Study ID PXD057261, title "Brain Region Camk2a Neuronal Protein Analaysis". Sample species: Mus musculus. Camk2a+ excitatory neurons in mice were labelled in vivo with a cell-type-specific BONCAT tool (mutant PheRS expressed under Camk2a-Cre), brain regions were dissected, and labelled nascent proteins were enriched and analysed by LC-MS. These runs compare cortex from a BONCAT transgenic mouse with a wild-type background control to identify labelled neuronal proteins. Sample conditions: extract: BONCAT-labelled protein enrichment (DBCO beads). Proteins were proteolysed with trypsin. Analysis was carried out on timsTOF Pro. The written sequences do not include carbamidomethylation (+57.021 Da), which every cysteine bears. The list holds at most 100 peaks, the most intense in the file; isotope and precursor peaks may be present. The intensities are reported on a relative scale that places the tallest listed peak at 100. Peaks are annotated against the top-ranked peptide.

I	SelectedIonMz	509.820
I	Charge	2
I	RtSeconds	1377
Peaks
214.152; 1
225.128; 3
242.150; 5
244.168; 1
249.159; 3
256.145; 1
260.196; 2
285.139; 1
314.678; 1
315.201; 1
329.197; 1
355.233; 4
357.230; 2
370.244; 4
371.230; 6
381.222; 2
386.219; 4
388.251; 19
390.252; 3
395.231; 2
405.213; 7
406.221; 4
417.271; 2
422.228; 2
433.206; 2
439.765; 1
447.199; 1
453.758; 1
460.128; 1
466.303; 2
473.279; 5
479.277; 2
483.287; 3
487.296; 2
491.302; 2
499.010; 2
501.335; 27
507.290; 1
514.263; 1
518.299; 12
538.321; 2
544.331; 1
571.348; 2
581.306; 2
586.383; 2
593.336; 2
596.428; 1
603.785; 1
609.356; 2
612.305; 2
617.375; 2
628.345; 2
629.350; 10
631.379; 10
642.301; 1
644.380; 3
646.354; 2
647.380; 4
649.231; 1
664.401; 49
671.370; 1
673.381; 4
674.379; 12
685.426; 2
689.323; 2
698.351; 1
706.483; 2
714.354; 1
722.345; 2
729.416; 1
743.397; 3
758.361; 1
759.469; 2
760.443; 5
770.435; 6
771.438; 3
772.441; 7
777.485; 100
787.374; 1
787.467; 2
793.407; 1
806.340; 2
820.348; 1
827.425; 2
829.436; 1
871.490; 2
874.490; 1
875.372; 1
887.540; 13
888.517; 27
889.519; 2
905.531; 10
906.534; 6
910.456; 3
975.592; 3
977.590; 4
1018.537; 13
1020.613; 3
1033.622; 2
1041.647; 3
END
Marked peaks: y_6 (777.485); y_5 (664.401); y_7-NH3 (888.517); y_4 (501.335); y_3 (388.251); b_4 (518.299); y_7 (905.531); b_5 (631.379); internal QLY (405.213); y_3-NH3 (371.230); y_7 M+1 (906.534); b_2 (242.150); y_5-NH3 (647.380); b_3 (355.233); y_3-H2O (370.244); y_7-NH3 M+1 (889.519); y_2 (260.196); a_2 (214.152)
Proposed peptide: LQLYLQLK
Conf.: 99%
PTMs: none
Molecular formula: C49H83N11O12
Intensity explained: 58%
Bonds covered: 6 of 7
Source protein: Palmitoyl thioesterase CPT1C (Cpt1c, Q8BGD5)
Precursor neutral mass: 1017.625 Da